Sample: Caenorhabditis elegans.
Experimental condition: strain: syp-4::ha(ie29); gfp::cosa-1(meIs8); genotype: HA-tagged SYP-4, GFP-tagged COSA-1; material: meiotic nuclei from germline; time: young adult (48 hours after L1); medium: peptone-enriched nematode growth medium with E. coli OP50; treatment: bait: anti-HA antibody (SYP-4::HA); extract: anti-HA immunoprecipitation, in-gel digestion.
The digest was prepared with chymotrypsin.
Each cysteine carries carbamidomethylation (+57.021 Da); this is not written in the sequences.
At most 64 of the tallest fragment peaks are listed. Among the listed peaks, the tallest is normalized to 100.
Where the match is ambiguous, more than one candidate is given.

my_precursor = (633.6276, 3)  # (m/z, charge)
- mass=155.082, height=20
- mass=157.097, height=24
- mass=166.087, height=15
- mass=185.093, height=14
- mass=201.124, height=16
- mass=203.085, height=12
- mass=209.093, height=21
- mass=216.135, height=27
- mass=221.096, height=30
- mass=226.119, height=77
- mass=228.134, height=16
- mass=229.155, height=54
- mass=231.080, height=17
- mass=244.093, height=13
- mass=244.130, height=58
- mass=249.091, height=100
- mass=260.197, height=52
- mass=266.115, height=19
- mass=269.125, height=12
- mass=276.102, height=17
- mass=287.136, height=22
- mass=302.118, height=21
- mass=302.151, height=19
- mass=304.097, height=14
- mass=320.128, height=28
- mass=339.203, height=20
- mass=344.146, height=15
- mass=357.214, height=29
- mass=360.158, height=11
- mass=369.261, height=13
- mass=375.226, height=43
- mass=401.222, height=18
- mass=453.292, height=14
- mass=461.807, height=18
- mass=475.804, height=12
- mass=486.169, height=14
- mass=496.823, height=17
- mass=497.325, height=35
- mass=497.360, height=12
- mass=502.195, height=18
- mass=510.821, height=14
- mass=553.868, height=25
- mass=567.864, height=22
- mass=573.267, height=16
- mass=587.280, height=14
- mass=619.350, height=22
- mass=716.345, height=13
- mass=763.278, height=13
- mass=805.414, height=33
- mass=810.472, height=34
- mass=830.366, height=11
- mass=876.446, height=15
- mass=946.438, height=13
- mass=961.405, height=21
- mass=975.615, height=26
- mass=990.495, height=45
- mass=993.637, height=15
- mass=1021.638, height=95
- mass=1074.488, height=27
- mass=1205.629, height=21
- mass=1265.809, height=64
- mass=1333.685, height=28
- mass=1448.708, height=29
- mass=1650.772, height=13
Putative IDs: {"M(+15.99)TAMDGASKNAGEMIDKL": "99%"}
PTMs: oxidation on M1 | Calculated mass: 1897.8584 Da | Protein's organism: Caenorhabditis elegans | Measured neutral mass: 1897.861 Da
What each peak is: 185.09 -> b2-CH4SO | 221.10 -> a2 | 231.08 -> b2-H2O | 244.09 -> int(DGA) | 249.09 -> b2 | 260.20 -> y2 | 302.12 -> b3-H2O | 304.10 -> int(MDG) | 320.13 -> b3 | 357.21 -> y3-H2O | 360.16 -> int(MID) | 375.23 -> y3 | 502.20 -> b5-CH4SO | 619.35 -> y5 | 716.35 -> y14-NH3^2 | 763.28 -> b8-H2O | 805.41 -> y7 | 876.45 -> y8 | 990.50 -> y9 | 1205.63 -> y11 | 1333.69 -> y13 | 1448.71 -> y14 | 1650.77 -> y16